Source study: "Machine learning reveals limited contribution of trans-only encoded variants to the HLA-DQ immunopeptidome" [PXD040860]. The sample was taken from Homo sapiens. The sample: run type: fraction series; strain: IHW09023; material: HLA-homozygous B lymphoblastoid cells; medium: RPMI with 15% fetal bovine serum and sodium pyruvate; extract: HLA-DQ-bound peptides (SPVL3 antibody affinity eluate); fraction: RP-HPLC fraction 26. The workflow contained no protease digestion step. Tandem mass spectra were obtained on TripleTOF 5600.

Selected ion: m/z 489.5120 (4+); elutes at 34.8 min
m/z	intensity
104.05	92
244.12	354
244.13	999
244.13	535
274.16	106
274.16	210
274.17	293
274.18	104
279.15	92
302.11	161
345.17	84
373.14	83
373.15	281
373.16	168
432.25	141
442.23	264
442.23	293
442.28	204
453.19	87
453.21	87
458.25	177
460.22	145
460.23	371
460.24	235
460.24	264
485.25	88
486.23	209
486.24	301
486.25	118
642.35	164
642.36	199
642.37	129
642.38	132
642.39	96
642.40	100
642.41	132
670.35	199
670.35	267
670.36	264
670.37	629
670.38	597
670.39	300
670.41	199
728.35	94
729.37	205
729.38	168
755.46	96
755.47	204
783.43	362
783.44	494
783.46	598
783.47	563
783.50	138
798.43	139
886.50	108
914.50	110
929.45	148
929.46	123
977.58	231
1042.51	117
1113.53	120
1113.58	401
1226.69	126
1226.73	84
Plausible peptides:
#1 RMATPLLMQALPM[Oxidation]GALPQ | 0.99
Molecular formula: C85H147N23O23S3 | Theoretical neutral mass: 1954.0202 Da | Precursor error: -0.7 ppm | Intensity explained: 35% | Bonds covered: 9 of 17 | Neutral mass: 1954.019 Da | Stretches of unproven order: R1-T4, Q9-A10, P12-M13, G14-L16, P17-Q18
Marked peaks: Imm-M at 104.05 | y(2) at 244.13 | b(5)^2 at 279.15 | internal PM[Oxidation]G at 302.11 | internal PM[Oxidation]GA at 373.15 | a(4) at 432.25 | b(4)-H2O at 442.23 | b(4) at 460.24 | y(5) at 485.25 | internal PM[Oxidation]GAL at 486.24 | a(6) at 642.38 | b(6) at 670.37 | y(7) at 729.37 | a(7) at 755.47 | b(7) at 783.46 | a(8) at 886.50 | b(8) at 914.50 | b(10) at 1113.58 | b(11) at 1226.69